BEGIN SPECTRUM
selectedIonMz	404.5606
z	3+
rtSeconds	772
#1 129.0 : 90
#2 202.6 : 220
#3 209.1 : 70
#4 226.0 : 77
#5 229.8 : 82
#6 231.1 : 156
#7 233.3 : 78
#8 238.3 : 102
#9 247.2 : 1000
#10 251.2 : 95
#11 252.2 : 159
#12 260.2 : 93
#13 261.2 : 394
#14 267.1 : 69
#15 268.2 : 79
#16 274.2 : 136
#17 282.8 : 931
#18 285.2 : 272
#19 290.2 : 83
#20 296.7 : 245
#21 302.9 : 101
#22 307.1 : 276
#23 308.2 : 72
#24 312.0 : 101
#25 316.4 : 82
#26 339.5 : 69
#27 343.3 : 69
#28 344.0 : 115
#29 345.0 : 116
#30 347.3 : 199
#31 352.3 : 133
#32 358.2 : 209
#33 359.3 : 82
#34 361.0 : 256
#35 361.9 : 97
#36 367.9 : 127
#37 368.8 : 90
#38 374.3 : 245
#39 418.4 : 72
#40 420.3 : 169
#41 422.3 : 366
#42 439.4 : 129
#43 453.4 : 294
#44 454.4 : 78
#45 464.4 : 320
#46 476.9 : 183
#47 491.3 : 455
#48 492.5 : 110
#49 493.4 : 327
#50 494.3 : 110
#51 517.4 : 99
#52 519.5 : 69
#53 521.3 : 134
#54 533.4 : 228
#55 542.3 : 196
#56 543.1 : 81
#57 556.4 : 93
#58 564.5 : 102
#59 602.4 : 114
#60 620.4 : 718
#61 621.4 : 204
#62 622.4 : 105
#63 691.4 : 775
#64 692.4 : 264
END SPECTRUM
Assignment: RKHVAEAIC(cam)K
ID confidence: confident, 99%
PTMs: carbamidomethylation on C9; Chemical formula: C51H90N18O14S; Theoretical neutral mass: 1210.6605 Da; Source protein: Apolipoprotein B-100 (APOB, P04114); Location: 253-262; Observed mass: 1210.660 Da
Ion assignments: 261.2 b4^2+; 268.2 b2-NH3; 285.2 b2; 290.2 y2-NH3; 296.7 b5^2+; 307.1 y2; 420.3 y3; 422.3 b3; 453.4 b8^2+; 464.4 y8^2+; 491.3 y4; 492.5 y4 13C; 493.4 a4; 519.5 y9-H2O^2+; 521.3 b4; 533.4 b9^2+; 620.4 y5; 621.4 y5 13C; 691.4 y6; 692.4 y6 13C

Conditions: The sample is from Homo sapiens. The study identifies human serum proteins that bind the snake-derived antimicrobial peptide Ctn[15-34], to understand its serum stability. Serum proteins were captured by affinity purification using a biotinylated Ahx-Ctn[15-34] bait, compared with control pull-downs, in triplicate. For digestion, trypsin was used. The instrument in this experiment was LTQ Orbitrap Velos; ions were fragmented by CID. Fragments were measured at unit resolution, so match them within 0.5 m/z.